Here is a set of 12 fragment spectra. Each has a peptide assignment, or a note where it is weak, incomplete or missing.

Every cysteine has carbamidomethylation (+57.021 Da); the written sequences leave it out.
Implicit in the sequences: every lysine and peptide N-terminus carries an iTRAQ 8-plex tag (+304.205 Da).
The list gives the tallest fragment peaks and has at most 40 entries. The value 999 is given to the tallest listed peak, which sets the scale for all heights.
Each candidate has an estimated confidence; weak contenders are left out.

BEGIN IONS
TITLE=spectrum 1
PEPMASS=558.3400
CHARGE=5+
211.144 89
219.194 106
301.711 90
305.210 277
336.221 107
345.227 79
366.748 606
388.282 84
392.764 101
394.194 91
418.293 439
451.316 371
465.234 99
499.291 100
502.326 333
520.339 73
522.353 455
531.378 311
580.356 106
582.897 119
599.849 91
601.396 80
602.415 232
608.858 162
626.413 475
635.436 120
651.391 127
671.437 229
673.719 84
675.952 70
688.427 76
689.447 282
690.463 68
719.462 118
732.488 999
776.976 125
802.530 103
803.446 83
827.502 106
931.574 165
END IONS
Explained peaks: 732.49 y4; 366.75 y4 2+; 626.41 y6 2+; 522.35 y2; 418.29 b1; 451.32 y1; 502.33 internal-SK-H2O; 531.38 b2; 689.45 b4; 305.21 cleaved tag; 602.42 b3; 671.44 b4-H2O; 931.57 b6; 776.98 y9 2+; 635.44 y3; 582.90 y5 2+; 719.46 y8 2+; 827.50 y10 2+; 802.53 b5; 211.14 internal-PL; 520.34 internal-SK; 675.95 y7 2+
Top candidate: LLASLETTTDSVSKPLAK picked at isotope +1
How sure: 99%
Competing matches: none found
Explained intensity: 78% | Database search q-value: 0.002

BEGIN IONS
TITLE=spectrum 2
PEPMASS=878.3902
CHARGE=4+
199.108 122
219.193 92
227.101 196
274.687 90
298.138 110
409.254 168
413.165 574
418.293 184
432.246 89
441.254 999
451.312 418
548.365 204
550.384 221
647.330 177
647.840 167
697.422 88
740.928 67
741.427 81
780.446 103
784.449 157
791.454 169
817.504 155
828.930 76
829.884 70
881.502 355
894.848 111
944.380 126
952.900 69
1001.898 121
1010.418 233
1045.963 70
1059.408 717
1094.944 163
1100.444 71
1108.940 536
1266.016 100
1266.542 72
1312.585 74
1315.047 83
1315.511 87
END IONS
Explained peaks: 441.25 y5 2+; 1059.41 b15 2+; 413.17 internal-PEAD; 1108.94 b16 2+; 451.31 y1; 881.50 y5; 550.38 y2; 227.10 internal-PE; 418.29 b1; 647.33 y9 2+; 409.25 y5-CH4SO 2+; 784.45 y4; 817.50 y5-CH4SO; 944.38 b13 2+; 199.11 internal-PE-CO; 1001.90 b14 2+; 894.85 b12 2+; 298.14 internal-PEA; 432.25 y5-H2O 2+; 697.42 y3; 1100.44 b16-NH3 2+
Top candidate: IQEY[Phospho]DDEDGHSDVDDVPEADPSM[Oxidation]VK picked at isotope +1
How sure: 65%
Competing matches: IQEYDDEDGHS[Phospho]DVDDVPEADPSM[Oxidation]VK picked at isotope +1 (prob. 25%)
The fragments leave the site open.

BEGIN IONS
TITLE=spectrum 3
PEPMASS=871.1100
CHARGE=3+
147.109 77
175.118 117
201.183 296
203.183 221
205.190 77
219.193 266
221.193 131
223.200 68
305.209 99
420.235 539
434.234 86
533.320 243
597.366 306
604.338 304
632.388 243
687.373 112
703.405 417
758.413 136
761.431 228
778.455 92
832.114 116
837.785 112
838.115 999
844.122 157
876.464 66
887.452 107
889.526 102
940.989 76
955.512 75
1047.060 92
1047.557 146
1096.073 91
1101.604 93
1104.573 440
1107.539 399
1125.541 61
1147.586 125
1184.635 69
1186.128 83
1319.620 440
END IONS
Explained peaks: 838.12 prec-H3PO4 3+; 420.24 b1; 1319.62 y13-H3PO4; 703.41 b7 2+; 1107.54 y11-H3PO4; 597.37 b5 2+; 604.34 y6; 632.39 b3; 533.32 b2; 761.43 b4; 1047.56 y17-H3PO4 2+ iso1; 758.41 y8-H3PO4; 175.12 y1; 687.37 y7-H3PO4; 887.45 y9-H3PO4; 305.21 cleaved tag; 1047.06 y17-H3PO4 2+; 434.23 y4; 940.99 y15-H3PO4 2+; 876.46 y14-H3PO4 2+
Top candidate: DLVEKPDGYEAT[Phospho]GLTGTR picked at isotope +1
How sure: 98%
Competing matches: none found
Explained intensity: 65%

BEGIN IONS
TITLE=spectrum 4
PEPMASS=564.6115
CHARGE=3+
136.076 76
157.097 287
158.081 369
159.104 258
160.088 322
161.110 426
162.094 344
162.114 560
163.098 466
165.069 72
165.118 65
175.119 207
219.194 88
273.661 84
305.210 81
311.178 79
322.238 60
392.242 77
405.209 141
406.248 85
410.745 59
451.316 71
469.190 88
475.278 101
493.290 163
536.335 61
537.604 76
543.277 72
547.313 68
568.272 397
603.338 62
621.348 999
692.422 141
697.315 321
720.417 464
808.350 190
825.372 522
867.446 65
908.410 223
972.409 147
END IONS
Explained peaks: 621.35 b4; 825.37 y6; 720.42 b5; 568.27 y4; 697.32 y5; 157.10 internal-GV; 908.41 y7-CH4SO; 175.12 y1; 808.35 y6-NH3; 493.29 b2; 972.41 y7; 405.21 y3; 692.42 a5; 475.28 b2-H2O; 305.21 cleaved tag; 392.24 b1; 136.08 imm(Y); 543.28 prec-CH4SO 3+; 867.45 b6; 603.34 b4-H2O; 536.34 a3
Top candidate: STAGVM[Oxidation]QEYTQ[Deamidated]R
How sure: 98%
Competing matches: none found
Precursor mass error: -0.7 ppm | Explained intensity: 57% | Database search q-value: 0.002

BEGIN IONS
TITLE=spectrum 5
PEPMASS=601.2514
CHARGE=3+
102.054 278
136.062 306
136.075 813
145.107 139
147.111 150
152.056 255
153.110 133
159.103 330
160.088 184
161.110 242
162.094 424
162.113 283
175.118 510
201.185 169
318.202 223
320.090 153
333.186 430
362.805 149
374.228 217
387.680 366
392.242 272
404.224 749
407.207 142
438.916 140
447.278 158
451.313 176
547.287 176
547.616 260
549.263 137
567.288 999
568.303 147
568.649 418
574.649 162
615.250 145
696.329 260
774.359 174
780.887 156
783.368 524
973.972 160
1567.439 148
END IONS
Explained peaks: 567.29 y5; 136.08 imm(Y); 404.22 y4; 783.37 y7; 175.12 y1; 333.19 y3; 102.05 imm(E); 392.24 b1; 696.33 y6
Top candidate: STS[Phospho]DDESEYAASR
How sure: 60%
Competing matches: ST[Phospho]SDDESEYAASR (prob. 30%); S[Phospho]TSDDESEYAASR (prob. 5%)
The fragments leave the site open.

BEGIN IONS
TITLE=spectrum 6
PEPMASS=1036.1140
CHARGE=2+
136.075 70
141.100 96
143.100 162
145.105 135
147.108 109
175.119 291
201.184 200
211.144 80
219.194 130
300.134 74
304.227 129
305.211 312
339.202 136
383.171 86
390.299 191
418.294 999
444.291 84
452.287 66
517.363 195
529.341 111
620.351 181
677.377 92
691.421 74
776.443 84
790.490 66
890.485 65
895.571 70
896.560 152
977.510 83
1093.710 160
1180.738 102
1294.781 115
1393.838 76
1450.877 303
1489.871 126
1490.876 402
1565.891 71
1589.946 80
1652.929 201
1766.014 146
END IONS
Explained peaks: 418.29 b1; 305.21 cleaved tag; 1450.88 y14; 175.12 y1; 1652.93 y16; 390.30 a1; 620.35 b3; 1093.71 y10; 339.20 internal-PLQ; 1294.78 y12; 529.34 y5; 1180.74 y11; 677.38 b4; 776.44 b5; 977.51 b7; 211.14 internal-PL; 1393.84 y13; 1565.89 y15; 452.29 internal-PLQL; 890.49 b6
Top candidate: ISDGVNSPLQLLGLLAR picked at isotope +1
How sure: 99%
Competing matches: none found
Explained intensity: 59% | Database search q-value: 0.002

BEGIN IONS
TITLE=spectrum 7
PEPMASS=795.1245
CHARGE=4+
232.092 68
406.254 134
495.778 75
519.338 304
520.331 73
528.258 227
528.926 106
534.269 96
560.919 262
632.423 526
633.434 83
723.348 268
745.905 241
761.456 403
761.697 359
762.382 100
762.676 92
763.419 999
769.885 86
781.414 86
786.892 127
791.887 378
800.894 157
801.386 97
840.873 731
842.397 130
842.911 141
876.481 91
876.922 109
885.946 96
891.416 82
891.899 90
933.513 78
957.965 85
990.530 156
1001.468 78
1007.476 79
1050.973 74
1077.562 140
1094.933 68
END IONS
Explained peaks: 632.42 b3; 761.46 b4; 791.89 y15-H2O 2+; 519.34 b2; 723.35 y6; 800.89 y15 2+; 990.53 b7; 1077.56 b8; 406.25 b1; 842.40 y16-H3PO4 2+; 534.27 y15 3+; 885.95 y17-H3PO4 2+; 876.48 b5; 957.97 y19-H3PO4 2+; 891.42 y16 2+; 1001.47 b27 3+; 933.51 b6; 232.09 internal-GSS
Top candidate: TLIEN[Deamidated]GGSSGSST[Phospho]PPTSHVTASPHAENR picked at isotope +1
How sure: 90%
Competing matches: none found
Explained intensity: 43%

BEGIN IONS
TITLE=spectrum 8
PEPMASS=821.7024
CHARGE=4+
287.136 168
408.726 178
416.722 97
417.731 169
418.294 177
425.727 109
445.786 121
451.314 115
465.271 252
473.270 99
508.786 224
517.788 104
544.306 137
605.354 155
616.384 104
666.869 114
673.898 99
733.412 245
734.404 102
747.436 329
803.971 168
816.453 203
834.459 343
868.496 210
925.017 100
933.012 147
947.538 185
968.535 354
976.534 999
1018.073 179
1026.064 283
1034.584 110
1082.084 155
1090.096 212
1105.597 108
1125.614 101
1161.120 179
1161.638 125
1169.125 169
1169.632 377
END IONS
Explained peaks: 976.53 y14 2+; 1169.63 y18 2+ iso1; 834.46 b7; 747.44 y10 2+; 1026.06 y15 2+; 733.41 b6; 1090.10 y16 2+; 868.50 y12 2+; 816.45 b7-H2O; 947.54 b8; 1169.13 y18 2+; 803.97 y11 2+; 287.14 internal-SAQ; 605.35 b4; 933.01 y13 2+; 445.79 y5 2+; 1034.58 b9; 1105.60 b10; 616.38 y8 2+; 1125.61 y17 2+; 673.90 y9 2+
Top candidate: SGGVGATISAQVSEELFDLLDAP[Oxidation]VKR
How sure: 70%
Competing matches: none found

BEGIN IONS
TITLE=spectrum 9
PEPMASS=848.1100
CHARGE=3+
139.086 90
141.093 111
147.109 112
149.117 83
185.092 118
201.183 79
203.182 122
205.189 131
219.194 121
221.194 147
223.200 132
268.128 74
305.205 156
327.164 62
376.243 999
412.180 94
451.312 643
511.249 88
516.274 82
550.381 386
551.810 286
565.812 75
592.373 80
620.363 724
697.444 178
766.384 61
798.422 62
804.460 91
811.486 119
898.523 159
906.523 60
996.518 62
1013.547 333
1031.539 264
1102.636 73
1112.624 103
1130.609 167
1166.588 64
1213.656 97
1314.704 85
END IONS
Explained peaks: 376.24 b1; 620.36 b3; 451.31 y1; 550.38 y2; 1013.55 y6; 1031.54 b8-H3PO4; 697.44 y3; 1130.61 b9-H3PO4; 898.52 y5; 811.49 y4; 1112.62 y7; 1213.66 y8; 804.46 b5; 1314.70 y9; 592.37 a3; 996.52 y6-NH3
Top candidate: APFPSTGS[Phospho]VTTVDSNFVK
How sure: 45%
Competing matches: APFPST[Phospho]GSVTTVDSNFVK (prob. 40%); APFPS[Phospho]TGSVTTVDSNFVK (prob. 15%)
The fragments leave the site open.

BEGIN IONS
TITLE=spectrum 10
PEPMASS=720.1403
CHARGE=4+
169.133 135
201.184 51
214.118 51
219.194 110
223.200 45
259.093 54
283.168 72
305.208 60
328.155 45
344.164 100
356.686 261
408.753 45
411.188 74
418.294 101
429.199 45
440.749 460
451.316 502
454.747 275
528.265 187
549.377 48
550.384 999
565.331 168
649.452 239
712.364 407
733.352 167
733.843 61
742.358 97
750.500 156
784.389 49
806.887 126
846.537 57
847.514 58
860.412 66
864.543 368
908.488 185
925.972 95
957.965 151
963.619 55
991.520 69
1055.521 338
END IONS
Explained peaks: 550.38 y2; 451.32 y1; 712.36 b3; 864.54 y5; 1055.52 b6; 649.45 y3; 908.49 b5; 750.50 y4; 418.29 b1; 344.16 internal-PVM[Oxidation]; 991.52 b6-CH4SO; 847.51 y5-NH3; 846.54 y5-H2O; 963.62 y6; 214.12 internal-VN; 429.20 internal-PTET
Top candidate: LMM[Dioxidation]PVM[Oxidation]PTETFVNAVNTVVK
How sure: 55%
Competing matches: LM[Dioxidation]MPVM[Oxidation]PTETFVNAVNTVVK (prob. 35%)
The fragments leave the site open.

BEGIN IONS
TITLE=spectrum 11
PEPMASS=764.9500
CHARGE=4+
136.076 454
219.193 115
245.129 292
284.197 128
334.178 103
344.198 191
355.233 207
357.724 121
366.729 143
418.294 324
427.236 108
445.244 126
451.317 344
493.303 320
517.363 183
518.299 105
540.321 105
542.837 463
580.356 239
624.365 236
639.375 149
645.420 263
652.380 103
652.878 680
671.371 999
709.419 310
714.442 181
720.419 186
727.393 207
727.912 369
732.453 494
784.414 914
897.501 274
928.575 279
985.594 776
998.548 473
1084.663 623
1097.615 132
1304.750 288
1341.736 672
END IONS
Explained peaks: 671.37 y9 2+; 784.41 y4; 985.59 b7; 1341.74 y9; 1084.66 b8; 732.45 b4; 998.55 y6; 136.08 imm(Y); 727.91 y10 2+; 451.32 y1; 418.29 b1; 245.13 internal-PF; 1304.75 b10; 928.58 b6; 897.50 y5; 645.42 b3; 580.36 y2; 727.39 y3; 355.23 internal-GLLA; 344.20 internal-PFV; 720.42 y4-CH4SO; 517.36 b2; 714.44 b4-H2O; 639.38 y9-CH4SO 2+; 1097.62 y7; 284.20 internal-GLL; 445.24 internal-PFVT
Top candidate: IVQSPVGVYGLLALPFVTLGM[Oxidation]EK picked at isotope +1
How sure: 99%
Competing matches: none found
Explained intensity: 77% | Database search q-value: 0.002

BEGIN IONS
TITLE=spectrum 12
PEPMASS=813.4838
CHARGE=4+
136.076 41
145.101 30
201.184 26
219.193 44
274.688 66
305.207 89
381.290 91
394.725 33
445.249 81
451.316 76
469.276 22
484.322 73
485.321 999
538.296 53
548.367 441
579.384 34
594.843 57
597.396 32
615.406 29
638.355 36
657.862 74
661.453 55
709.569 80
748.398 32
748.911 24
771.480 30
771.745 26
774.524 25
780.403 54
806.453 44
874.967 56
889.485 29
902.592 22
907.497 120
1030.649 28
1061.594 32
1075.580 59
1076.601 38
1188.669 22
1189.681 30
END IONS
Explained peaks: 548.37 y2; 907.50 b6; 451.32 y1; 274.69 y2 2+; 1075.58 b8; 661.45 y3; 806.45 b5; 136.08 imm(Y); 1189.68 b9 iso1; 889.49 b6-H2O; 1030.65 y6; 774.52 y4; 1188.67 b9; 469.28 internal-QLVQ; 902.59 y5
Top candidate: SIEATTPALSGYVTALQLVQQLIPK picked at isotope +1
How sure: 85%
Competing matches: none found
Explained intensity: 33% | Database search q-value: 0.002

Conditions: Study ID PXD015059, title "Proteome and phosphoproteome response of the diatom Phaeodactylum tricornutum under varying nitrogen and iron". In terms of species, the sample is from Phaeodactylum tricornutum. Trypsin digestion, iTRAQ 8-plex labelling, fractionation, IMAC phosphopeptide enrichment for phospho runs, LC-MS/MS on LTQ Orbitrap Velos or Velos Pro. Digestion of the proteins employed trypsin. The mass spectrometer was LTQ Orbitrap Velos.